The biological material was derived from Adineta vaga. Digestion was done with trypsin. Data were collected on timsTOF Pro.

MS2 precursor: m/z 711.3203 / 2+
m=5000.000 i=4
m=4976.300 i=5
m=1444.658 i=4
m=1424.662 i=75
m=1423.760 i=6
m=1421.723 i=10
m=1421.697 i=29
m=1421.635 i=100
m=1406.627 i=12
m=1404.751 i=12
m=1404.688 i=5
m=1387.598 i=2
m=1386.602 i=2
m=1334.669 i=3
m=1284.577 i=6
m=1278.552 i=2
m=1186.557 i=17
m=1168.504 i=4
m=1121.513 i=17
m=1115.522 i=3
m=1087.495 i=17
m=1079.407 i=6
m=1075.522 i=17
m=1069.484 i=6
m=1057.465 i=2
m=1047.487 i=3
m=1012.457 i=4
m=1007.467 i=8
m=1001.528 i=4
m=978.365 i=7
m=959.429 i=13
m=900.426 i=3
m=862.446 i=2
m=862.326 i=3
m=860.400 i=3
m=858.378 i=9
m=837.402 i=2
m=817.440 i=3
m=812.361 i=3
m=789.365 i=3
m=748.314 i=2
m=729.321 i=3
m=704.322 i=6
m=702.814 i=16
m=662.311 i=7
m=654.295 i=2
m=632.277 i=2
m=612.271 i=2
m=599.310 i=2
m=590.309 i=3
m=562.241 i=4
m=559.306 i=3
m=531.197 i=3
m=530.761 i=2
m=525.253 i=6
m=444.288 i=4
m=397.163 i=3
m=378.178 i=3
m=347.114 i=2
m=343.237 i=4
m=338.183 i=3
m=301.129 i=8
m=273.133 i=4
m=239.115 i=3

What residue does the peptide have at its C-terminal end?
K = lysine.

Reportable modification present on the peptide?
Nope.

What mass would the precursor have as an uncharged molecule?
Neutral mass = 2 × (m/z − 1.00728) = 1420.626 Da.

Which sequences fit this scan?
1. HYNFADDDTPVK [99%]

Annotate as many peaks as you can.
| m/z | ion |
|---|---|
| 343.237 | y3 |
| 444.288 | y4 |
| 559.306 | y5 |
| 789.365 | y7 |
| 860.400 | y8 |
| 1007.467 | y9 |
| 1121.513 | y10 |
| 1284.577 | y11 |
| 301.129 | b2 |
| 562.241 | b4 |
| 748.314 | b6 |
| 978.365 | b8 |
| 1079.407 | b9 |
| 397.163 | b3-H2O |
| 531.197 | b9-H2O++ |
| 273.133 | a2 |
| 702.814 | precursor-NH3++ |
| 1421.635 | precursor |

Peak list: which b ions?
b2, b4, b6, b8 and b9.

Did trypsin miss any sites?
None were missed.